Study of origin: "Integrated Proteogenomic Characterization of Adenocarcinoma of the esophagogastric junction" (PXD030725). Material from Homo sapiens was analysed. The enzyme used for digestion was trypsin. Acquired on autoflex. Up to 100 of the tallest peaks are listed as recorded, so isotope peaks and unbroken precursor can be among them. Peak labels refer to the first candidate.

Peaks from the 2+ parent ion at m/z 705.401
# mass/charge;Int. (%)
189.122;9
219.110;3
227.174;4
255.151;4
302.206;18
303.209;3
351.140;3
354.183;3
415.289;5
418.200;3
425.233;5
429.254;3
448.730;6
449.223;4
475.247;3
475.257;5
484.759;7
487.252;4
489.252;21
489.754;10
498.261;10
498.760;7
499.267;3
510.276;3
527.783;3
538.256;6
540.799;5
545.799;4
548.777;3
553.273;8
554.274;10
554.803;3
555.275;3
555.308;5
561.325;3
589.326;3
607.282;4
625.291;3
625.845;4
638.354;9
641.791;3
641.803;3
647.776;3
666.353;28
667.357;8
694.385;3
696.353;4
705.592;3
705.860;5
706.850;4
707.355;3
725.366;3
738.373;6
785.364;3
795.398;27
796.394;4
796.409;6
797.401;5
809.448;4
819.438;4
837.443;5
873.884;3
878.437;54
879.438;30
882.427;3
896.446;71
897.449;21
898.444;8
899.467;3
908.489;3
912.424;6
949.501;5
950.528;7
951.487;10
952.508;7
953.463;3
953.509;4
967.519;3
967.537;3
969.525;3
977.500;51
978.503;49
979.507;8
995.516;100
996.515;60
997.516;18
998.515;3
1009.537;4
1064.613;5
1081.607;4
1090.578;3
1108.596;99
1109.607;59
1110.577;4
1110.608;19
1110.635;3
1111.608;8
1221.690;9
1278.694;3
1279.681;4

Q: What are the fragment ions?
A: 189.122 is y2; 302.206 is y3; 415.289 is y4; 553.273 is b6; 666.353 is b7; 795.398 is b8; 896.446 is b9; 448.730 is b9(2+); 995.516 is b10; 498.261 is b10(2+); 1108.596 is b11; 554.803 is b11(2+); 1221.690 is b12; 1278.694 is b13; 878.437 is b9-H2O; 977.500 is b10-H2O; 489.252 is b10-H2O(2+); 1090.578 is b11-H2O; 545.799 is b11-H2O(2+); 967.519 is a10; 227.174 is int(IL); 303.209 is y3 isotope; 489.754 is b10-H2O(2+) isotope; 498.760 is b10(2+) isotope; 667.357 is b7 isotope; 879.438 is b9-H2O isotope; 897.449 is b9 isotope; 978.503 is b10-H2O isotope; 979.507 is b10-H2O 2nd isotope; 996.515 is b10 isotope; 997.516 is b10 2nd isotope; 998.515 is b10 3rd isotope; 1109.607 is b11 isotope; 1110.608 is b11 2nd isotope; 1111.608 is b11 3rd isotope

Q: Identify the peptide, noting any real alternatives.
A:
1. SALSGHLETVILGL (confidence 99%)